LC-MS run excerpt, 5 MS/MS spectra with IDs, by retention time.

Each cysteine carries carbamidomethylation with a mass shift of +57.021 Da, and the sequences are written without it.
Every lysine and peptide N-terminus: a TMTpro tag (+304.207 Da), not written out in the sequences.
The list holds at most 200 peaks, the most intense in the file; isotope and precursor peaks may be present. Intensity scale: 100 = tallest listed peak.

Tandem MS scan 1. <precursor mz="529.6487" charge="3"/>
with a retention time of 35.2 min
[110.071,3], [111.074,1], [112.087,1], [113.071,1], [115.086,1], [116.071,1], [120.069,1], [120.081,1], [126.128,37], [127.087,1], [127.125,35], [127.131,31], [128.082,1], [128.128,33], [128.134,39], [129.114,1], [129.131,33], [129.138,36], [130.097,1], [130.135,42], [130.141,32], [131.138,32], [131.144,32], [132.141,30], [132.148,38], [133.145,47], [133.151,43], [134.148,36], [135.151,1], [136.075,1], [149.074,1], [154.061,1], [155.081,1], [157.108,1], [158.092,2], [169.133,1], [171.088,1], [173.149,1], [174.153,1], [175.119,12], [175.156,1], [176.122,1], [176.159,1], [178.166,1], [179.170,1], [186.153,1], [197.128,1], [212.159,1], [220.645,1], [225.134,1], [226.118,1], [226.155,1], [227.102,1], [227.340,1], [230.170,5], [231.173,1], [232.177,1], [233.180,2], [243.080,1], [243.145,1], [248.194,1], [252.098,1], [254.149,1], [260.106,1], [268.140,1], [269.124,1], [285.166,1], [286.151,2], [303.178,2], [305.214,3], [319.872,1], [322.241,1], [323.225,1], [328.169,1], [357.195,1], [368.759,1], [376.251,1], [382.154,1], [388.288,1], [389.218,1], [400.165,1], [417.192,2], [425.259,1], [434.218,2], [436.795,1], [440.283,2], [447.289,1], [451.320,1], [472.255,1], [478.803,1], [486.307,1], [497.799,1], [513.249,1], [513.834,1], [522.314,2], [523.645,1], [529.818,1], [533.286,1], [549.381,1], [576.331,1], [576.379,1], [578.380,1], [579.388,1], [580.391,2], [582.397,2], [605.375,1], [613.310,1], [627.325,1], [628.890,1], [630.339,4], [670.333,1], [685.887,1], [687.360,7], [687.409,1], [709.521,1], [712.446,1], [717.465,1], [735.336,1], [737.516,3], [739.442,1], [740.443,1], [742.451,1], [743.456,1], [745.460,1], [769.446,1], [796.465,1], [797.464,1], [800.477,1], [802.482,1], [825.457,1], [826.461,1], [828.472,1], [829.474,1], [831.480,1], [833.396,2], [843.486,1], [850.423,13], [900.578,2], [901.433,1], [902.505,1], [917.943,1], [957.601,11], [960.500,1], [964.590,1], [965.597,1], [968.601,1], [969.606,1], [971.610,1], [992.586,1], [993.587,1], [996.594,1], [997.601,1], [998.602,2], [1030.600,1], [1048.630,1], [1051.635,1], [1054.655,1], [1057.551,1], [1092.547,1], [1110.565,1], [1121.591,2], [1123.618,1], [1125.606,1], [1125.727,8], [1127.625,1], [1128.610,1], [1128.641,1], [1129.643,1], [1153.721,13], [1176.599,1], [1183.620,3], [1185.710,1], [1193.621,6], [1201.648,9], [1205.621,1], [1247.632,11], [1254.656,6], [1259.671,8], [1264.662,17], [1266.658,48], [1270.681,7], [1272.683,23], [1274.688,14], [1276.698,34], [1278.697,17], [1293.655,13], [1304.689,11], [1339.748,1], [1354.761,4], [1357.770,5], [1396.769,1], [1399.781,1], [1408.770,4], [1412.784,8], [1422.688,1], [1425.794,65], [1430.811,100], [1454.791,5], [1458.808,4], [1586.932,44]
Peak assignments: [(112.087, "imm. R-NH3"), (126.128, "reporter ion"), (127.125, "reporter ion"), (127.131, "reporter ion"), (128.128, "reporter ion"), (128.134, "reporter ion"), (129.114, "imm. R"), (129.131, "reporter ion"), (129.138, "reporter ion"), (130.135, "reporter ion"), (130.141, "reporter ion"), (131.138, "reporter ion"), (131.144, "reporter ion"), (132.141, "reporter ion"), (132.148, "reporter ion"), (133.145, "reporter ion"), (133.151, "reporter ion"), (134.148, "reporter ion"), (135.151, "reporter ion"), (136.075, "imm. Y"), (157.108, "y1-H2O"), (158.092, "y1-NH3"), (175.119, "y1"), (176.122, "y1 iso1"), (285.166, "y2-H2O"), (286.151, "y2-NH3"), (303.178, "y2"), (305.214, "tag ion"), (417.192, "y3-NH3"), (434.218, "y3"), (523.645, "precursor-H2O+++"), (533.286, "y4"), (613.310, "y5-NH3"), (630.339, "y5"), (670.333, "y6-NH3"), (687.360, "y6"), (709.521, "a1"), (737.516, "b1"), (833.396, "y7-NH3"), (850.423, "y7"), (900.578, "b2"), (957.601, "b3"), (1054.655, "b4"), (1125.727, "a5"), (1153.721, "b5"), (1586.932, "precursor")]
Leading candidate: KYGPVMQR - 0.90
Modified residues: only the fixed ones; Calculated monoisotopic mass: 1585.9260 Da; Bonds covered: 7 of 7; From protein: Nck-associated protein 1 (Nckap1, P55161); Position in protein: 421-428; Neutral mass: 1585.924 Da

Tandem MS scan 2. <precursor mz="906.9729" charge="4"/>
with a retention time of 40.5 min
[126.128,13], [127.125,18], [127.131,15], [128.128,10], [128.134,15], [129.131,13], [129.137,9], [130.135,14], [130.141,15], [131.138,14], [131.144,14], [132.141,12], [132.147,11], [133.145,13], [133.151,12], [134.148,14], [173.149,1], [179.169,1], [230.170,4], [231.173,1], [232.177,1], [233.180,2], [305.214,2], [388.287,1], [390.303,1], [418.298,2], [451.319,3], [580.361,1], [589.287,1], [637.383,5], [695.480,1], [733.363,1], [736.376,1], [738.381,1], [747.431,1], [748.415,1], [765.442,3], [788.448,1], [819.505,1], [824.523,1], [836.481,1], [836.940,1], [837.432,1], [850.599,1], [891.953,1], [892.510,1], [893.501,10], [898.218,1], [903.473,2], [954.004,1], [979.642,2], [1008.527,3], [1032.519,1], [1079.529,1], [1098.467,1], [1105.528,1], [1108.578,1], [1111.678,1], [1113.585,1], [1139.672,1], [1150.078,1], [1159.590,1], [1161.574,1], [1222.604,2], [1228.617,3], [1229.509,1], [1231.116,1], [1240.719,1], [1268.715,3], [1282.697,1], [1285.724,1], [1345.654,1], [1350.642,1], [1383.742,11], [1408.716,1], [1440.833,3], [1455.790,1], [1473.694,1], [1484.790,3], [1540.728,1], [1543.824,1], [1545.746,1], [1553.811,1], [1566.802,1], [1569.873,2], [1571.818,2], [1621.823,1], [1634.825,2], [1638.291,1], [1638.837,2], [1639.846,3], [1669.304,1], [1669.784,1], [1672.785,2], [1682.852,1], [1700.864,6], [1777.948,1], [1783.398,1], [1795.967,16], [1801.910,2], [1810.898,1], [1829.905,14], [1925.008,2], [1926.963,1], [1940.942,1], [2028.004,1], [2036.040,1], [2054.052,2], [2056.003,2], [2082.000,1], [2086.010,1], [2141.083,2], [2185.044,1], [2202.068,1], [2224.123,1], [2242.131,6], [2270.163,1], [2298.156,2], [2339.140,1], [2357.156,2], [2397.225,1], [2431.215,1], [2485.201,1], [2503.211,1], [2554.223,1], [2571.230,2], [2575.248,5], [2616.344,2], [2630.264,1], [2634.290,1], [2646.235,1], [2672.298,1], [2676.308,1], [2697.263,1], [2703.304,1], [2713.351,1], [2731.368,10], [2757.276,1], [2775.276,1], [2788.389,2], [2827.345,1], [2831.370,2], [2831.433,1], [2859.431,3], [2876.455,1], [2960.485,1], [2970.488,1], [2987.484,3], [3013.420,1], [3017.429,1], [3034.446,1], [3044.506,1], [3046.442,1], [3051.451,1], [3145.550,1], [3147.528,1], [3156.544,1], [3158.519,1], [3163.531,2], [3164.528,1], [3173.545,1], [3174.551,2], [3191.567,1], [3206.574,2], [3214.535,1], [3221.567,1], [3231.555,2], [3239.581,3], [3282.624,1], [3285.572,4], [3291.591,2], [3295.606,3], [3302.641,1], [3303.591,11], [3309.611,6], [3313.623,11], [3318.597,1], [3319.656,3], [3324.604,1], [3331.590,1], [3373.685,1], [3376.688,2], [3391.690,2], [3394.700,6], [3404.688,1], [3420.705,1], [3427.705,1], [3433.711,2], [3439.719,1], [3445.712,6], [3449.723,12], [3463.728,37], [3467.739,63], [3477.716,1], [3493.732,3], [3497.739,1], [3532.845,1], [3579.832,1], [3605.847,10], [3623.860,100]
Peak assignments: [(126.128, "reporter ion"), (127.125, "reporter ion"), (127.131, "reporter ion"), (128.128, "reporter ion"), (128.134, "reporter ion"), (129.131, "reporter ion"), (129.137, "reporter ion"), (130.135, "reporter ion"), (130.141, "reporter ion"), (131.138, "reporter ion"), (131.144, "reporter ion"), (132.141, "reporter ion"), (132.147, "reporter ion"), (133.145, "reporter ion"), (133.151, "reporter ion"), (134.148, "reporter ion"), (305.214, "tag ion"), (390.303, "a1"), (418.298, "b1"), (451.319, "y1"), (580.361, "y2"), (637.383, "y3"), (747.431, "y4-H2O"), (748.415, "y4-NH3"), (765.442, "y4"), (788.448, "PEEK internal"), (836.481, "y5"), (850.599, "b2"), (893.501, "y6"), (903.473, "PEEKD internal"), (954.004, "y12-H2O++"), (979.642, "b3"), (1008.527, "y7"), (1111.678, "a4"), (1139.672, "b4"), (1240.719, "a5"), (1268.715, "b5"), (1383.742, "b6"), (1440.833, "y8"), (1484.790, "b7"), (1543.824, "a8"), (1553.811, "b8-H2O"), (1569.873, "y9"), (1571.818, "b8"), (1682.852, "b9-H2O"), (1700.864, "b9"), (1777.948, "y11-H2O"), (1795.967, "y11"), (1801.910, "a10"), (1829.905, "b10"), (1925.008, "y12"), (1926.963, "b11"), (2028.004, "a12"), (2036.040, "y13-H2O"), (2054.052, "y13"), (2056.003, "b12"), (2141.083, "y14"), (2185.044, "b13"), (2224.123, "y15-H2O"), (2242.131, "y15"), (2339.140, "y16-H2O"), (2357.156, "y16"), (2646.235, "y18"), (2757.276, "y19-H2O"), (2775.276, "y19"), (2970.488, "b18-H2O"), (3156.544, "b20-H2O"), (3174.551, "b20")]
Leading candidate: LKECEDTSEEPEEKDGAQGEK - 0.99
Modified residues: only the fixed ones; Calculated monoisotopic mass: 3623.8619 Da; Bonds covered: 20 of 20; Neutral mass: 3623.862 Da

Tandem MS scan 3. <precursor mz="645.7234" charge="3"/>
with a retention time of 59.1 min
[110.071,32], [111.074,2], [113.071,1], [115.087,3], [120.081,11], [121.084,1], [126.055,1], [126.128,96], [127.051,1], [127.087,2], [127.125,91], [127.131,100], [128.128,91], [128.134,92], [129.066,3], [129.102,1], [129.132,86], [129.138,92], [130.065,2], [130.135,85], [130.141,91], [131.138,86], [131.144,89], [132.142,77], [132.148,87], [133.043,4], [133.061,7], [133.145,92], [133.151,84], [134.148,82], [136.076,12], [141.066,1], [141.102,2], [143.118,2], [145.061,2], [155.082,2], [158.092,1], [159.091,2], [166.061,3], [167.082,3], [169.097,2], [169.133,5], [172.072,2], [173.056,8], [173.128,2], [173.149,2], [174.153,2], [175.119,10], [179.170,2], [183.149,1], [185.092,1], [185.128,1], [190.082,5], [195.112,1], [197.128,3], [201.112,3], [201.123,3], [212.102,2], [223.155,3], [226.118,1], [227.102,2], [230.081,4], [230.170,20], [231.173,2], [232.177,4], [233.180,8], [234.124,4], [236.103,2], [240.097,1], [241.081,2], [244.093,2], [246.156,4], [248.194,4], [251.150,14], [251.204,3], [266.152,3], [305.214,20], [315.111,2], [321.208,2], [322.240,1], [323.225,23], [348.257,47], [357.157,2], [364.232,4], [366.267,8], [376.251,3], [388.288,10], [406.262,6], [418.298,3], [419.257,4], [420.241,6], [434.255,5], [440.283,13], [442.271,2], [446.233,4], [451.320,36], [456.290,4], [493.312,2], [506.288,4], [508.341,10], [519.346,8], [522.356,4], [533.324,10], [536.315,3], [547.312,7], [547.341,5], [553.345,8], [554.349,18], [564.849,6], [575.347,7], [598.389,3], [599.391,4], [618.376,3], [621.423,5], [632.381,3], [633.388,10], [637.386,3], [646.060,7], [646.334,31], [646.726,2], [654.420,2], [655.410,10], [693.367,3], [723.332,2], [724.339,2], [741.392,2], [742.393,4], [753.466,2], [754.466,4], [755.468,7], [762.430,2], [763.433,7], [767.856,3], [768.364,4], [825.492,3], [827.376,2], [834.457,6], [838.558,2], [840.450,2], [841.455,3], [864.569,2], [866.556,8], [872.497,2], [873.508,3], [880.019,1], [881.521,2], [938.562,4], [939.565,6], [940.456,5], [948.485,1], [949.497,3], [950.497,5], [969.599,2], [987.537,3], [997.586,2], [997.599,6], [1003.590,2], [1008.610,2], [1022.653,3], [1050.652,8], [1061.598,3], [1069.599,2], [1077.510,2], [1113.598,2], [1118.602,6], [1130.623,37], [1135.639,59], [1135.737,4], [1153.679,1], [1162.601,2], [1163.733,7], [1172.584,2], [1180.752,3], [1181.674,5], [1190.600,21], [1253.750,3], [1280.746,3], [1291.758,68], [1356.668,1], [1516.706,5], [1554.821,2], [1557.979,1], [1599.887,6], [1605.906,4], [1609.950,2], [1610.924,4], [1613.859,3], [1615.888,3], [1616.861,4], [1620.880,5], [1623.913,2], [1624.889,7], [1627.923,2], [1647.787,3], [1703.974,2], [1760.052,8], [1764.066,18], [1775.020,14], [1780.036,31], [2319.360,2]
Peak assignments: [(120.081, "imm. F"), (121.084, "imm. F iso1"), (126.128, "reporter ion"), (127.125, "reporter ion"), (127.131, "reporter ion"), (128.128, "reporter ion"), (128.134, "reporter ion"), (129.132, "reporter ion"), (129.138, "reporter ion"), (130.135, "reporter ion"), (130.141, "reporter ion"), (131.138, "reporter ion"), (131.144, "reporter ion"), (132.142, "reporter ion"), (132.148, "reporter ion"), (133.145, "reporter ion"), (133.151, "reporter ion"), (134.148, "reporter ion"), (305.214, "tag ion"), (451.320, "y1"), (508.341, "y2"), (655.410, "y3"), (838.558, "a2"), (866.556, "b2"), (938.562, "y6"), (969.599, "a3"), (997.599, "b3"), (1069.599, "y7"), (1181.674, "b5"), (1280.746, "b6")]
Leading candidate: KEMPSVFGK - 0.90
Modified residues: only the fixed ones; Calculated monoisotopic mass: 1934.1481 Da; Bonds covered: 6 of 8; Neutral mass: 1934.148 Da
Likely also present: TLNEADCATVPPAIR (3+, m/z 644.68): y1 175.119, y4 456.290, b2 519.346, y5 553.345, b3 633.388, y7 753.466, b4 762.430

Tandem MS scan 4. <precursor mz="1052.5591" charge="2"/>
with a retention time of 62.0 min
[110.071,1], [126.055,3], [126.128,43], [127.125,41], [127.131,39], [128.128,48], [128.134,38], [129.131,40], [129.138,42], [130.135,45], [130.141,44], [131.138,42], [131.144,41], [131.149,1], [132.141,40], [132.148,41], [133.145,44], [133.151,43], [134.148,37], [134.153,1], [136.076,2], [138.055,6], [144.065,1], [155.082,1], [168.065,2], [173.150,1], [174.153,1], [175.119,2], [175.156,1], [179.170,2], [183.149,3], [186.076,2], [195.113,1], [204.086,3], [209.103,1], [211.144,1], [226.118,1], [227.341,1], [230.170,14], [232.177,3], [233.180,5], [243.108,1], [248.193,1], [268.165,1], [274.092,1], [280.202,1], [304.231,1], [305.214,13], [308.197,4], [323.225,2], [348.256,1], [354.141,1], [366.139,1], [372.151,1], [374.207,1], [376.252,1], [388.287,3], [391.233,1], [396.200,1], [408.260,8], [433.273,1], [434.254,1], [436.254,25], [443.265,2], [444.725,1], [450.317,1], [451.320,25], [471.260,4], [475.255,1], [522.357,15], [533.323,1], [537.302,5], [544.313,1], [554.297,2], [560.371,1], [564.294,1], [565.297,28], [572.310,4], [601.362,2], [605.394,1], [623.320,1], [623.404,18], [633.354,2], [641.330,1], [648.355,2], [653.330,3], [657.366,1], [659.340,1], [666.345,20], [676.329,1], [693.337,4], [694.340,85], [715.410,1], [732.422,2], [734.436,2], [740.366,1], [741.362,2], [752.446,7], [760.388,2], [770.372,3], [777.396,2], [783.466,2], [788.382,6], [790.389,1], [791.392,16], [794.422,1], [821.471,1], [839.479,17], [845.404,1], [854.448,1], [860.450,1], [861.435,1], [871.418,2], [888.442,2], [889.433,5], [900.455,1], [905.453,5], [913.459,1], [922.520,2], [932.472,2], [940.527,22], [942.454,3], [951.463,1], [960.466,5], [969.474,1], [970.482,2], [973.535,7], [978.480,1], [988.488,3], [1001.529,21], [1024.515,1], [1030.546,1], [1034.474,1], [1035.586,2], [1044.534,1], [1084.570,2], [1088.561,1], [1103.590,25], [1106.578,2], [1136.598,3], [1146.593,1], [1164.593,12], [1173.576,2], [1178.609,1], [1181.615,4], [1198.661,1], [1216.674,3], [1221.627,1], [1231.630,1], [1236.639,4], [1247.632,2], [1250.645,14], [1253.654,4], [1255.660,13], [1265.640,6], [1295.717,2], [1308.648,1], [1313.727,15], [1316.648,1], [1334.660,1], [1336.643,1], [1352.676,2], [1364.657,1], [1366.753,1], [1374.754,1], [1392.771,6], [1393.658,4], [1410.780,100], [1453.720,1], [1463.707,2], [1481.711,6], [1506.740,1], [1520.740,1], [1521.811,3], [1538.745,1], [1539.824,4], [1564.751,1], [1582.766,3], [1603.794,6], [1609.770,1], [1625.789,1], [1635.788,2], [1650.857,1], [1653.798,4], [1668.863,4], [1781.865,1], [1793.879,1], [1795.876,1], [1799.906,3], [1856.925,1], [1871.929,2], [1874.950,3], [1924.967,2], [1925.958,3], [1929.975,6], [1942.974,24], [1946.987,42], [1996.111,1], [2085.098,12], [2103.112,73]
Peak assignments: [(126.128, "reporter ion"), (127.125, "reporter ion"), (127.131, "reporter ion"), (128.128, "reporter ion"), (128.134, "reporter ion"), (129.131, "reporter ion"), (129.138, "reporter ion"), (130.135, "reporter ion"), (130.141, "reporter ion"), (131.138, "reporter ion"), (131.144, "reporter ion"), (131.149, "reporter ion"), (132.141, "reporter ion"), (132.148, "reporter ion"), (133.145, "reporter ion"), (133.151, "reporter ion"), (134.148, "reporter ion"), (134.153, "reporter ion"), (136.076, "imm. Y"), (183.149, "PI-CO internal"), (195.113, "PP internal"), (211.144, "PI internal"), (305.214, "tag ion"), (308.197, "PPI internal"), (374.207, "PIY internal"), (408.260, "a1"), (436.254, "b1"), (451.320, "y1"), (471.260, "PPIY internal"), (475.255, "PIYT internal"), (522.357, "y2"), (537.302, "a2"), (565.297, "b2"), (572.310, "PPIYT internal"), (605.394, "y3-H2O"), (623.404, "y3"), (657.366, "y9++"), (659.340, "PPIYTS internal"), (666.345, "a3"), (676.329, "b3-H2O"), (694.340, "b3"), (734.436, "y4-H2O"), (752.446, "y4"), (791.392, "b4"), (821.471, "y5-H2O"), (839.479, "y5"), (860.450, "a5"), (888.442, "b5"), (922.520, "y6-H2O"), (940.527, "y6"), (973.535, "a6"), (1001.529, "b6"), (1103.590, "y7"), (1136.598, "a7"), (1164.593, "b7"), (1198.661, "y8-H2O"), (1216.674, "y8"), (1247.632, "b8-H2O"), (1265.640, "b8"), (1295.717, "y9-H2O"), (1313.727, "y9"), (1334.660, "b9-H2O"), (1352.676, "b9"), (1392.771, "y10-H2O"), (1410.780, "y10"), (1453.720, "a10"), (1463.707, "b10-H2O"), (1481.711, "b10"), (1521.811, "y11-H2O"), (1539.824, "y11"), (1564.751, "b11-H2O"), (1582.766, "b11"), (1635.788, "b12-H2O"), (1650.857, "y12-H2O"), (1653.798, "b12"), (1668.863, "y12")]
Leading candidate: MEEPPIYTSETAK - 0.99
Modified residues: only the fixed ones; Calculated monoisotopic mass: 2103.1055 Da; Bonds covered: 12 of 12; From protein: Cilia- and flagella-associated protein 36 (Cfap36, Q4V8E4); Position in protein: 185-197; Neutral mass: 2103.104 Da

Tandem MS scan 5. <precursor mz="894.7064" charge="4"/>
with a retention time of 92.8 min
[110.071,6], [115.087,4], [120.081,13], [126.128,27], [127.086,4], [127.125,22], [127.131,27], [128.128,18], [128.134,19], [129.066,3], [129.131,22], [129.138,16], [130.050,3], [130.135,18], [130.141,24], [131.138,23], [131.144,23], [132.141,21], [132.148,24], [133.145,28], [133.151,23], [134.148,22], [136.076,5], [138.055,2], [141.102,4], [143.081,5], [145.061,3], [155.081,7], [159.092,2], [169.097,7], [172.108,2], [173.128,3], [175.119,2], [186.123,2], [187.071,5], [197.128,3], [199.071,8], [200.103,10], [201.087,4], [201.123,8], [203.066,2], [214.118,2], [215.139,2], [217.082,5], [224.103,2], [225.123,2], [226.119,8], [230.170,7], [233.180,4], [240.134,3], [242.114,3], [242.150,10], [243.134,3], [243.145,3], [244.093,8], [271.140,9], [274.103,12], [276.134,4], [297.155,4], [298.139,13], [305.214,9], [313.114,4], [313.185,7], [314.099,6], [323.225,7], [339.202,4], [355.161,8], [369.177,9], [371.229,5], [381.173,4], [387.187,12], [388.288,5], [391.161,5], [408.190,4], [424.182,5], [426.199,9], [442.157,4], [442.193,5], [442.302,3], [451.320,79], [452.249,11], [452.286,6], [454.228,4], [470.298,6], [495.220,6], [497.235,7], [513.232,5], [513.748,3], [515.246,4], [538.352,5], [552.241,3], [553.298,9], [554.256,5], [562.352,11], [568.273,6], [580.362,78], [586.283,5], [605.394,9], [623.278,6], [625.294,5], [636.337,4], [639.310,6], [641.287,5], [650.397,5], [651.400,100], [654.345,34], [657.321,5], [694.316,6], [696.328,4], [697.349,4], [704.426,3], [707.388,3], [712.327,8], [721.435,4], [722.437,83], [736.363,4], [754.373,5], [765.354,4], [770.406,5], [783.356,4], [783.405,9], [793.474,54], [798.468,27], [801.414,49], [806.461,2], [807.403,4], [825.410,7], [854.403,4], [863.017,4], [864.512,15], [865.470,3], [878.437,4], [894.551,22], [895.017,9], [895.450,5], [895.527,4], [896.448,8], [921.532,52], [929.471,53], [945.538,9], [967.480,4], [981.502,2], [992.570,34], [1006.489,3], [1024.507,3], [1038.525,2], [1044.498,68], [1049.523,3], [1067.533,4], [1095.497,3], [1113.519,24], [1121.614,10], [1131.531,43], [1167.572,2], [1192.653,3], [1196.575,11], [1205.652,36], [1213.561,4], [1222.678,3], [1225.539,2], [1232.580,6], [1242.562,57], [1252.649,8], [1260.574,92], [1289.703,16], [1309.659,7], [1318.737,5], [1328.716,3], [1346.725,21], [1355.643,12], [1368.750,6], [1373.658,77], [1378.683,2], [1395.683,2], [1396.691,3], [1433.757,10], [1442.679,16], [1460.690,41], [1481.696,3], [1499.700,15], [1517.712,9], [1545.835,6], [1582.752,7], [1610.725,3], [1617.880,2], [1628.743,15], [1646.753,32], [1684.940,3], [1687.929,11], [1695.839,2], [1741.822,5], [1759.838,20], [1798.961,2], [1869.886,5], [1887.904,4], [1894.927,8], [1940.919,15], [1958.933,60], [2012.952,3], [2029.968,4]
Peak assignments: [(115.087, "AA-CO internal"), (120.081, "imm. F"), (126.128, "reporter ion"), (127.086, "GP-CO internal"), (127.125, "reporter ion"), (127.131, "reporter ion"), (128.128, "reporter ion"), (128.134, "reporter ion"), (129.066, "AG internal"), (129.131, "reporter ion"), (129.138, "reporter ion"), (130.135, "reporter ion"), (130.141, "reporter ion"), (131.138, "reporter ion"), (131.144, "reporter ion"), (132.141, "reporter ion"), (132.148, "reporter ion"), (133.145, "reporter ion"), (133.151, "reporter ion"), (134.148, "reporter ion"), (141.102, "PA-CO internal"), (143.081, "AA internal"), (145.061, "SG internal"), (155.081, "GP internal"), (169.097, "PA internal"), (172.108, "QA-CO internal"), (173.128, "LS-CO internal"), (187.071, "GE internal"), (199.071, "SE-H2O internal"), (200.103, "QA internal"), (201.087, "AE internal"), (201.123, "LS internal"), (203.066, "DS internal"), (214.118, "AAA internal"), (215.139, "EL-CO internal"), (217.082, "SE internal"), (224.103, "SGP-H2O internal"), (225.123, "EL-H2O internal"), (226.119, "GPA internal"), (242.114, "SGP internal"), (242.150, "LQ internal"), (243.134, "EL internal"), (244.093, "QD internal"), (271.140, "QAA internal"), (274.103, "SGE internal"), (276.134, "FQ internal"), (298.139, "PAE internal"), (305.214, "tag ion"), (313.185, "LQA internal"), (355.161, "GPAE internal"), (369.177, "PAEA internal"), (387.187, "ELSG internal"), (391.161, "FQD internal"), (426.199, "PAEAG internal"), (451.320, "y1"), (452.249, "b1"), (497.235, "PAEAGA internal"), (553.298, "b2"), (562.352, "y2-H2O"), (580.362, "y2"), (636.337, "b3-H2O"), (651.400, "y3"), (654.345, "b3"), (704.426, "y4-H2O"), (722.437, "y4"), (783.405, "b4-H2O"), (793.474, "y5"), (801.414, "b4"), (864.512, "y6"), (865.470, "b5-CH4SO"), (921.532, "y7"), (929.471, "b5"), (992.570, "y8"), (1044.498, "b6"), (1067.533, "b7-CH4SO"), (1113.519, "b7-H2O"), (1121.614, "y9"), (1131.531, "b7"), (1192.653, "y10"), (1196.575, "b8-CH4SO"), (1232.580, "a8"), (1242.562, "b8-H2O"), (1260.574, "b8"), (1289.703, "y11"), (1309.659, "b9-CH4SO"), (1328.716, "y12-H2O"), (1346.725, "y12"), (1355.643, "b9-H2O"), (1373.658, "b9"), (1396.691, "b10-CH4SO"), (1433.757, "y13"), (1442.679, "b10-H2O"), (1460.690, "b10"), (1499.700, "b11-H2O"), (1517.712, "b11"), (1582.752, "b12-CH4SO"), (1617.880, "y15"), (1628.743, "b12-H2O"), (1646.753, "b12"), (1695.839, "b13-CH4SO"), (1741.822, "b13-H2O"), (1759.838, "b13"), (1798.961, "y17-H2O"), (1869.886, "b14-H2O"), (1887.904, "b14"), (1894.927, "b15-CH4SO"), (1940.919, "b15-H2O"), (1958.933, "b15"), (2012.952, "b16-NH3"), (2029.968, "b16")]
Leading candidate: M[Oxidation]TTFQDSELSGELQAALSGPAEAGAAAAEK - 0.99
Modified residues: oxidation on M1; Calculated monoisotopic mass: 3574.7958 Da; Bonds covered: 29 of 29; From protein: Caskin-1 (Caskin1, Q8VHK2); Position in protein: 651-680; Neutral mass: 3574.796 Da

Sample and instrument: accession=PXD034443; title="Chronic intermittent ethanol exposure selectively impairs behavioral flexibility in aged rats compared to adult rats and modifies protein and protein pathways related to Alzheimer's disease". In terms of species, the sample is from Rattus norvegicus. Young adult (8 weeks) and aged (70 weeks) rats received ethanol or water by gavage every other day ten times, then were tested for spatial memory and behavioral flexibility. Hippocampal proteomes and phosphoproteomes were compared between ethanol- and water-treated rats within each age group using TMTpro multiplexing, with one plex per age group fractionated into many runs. The protein sample was treated with trypsin for digestion. The instrument in this experiment was Q Exactive HF.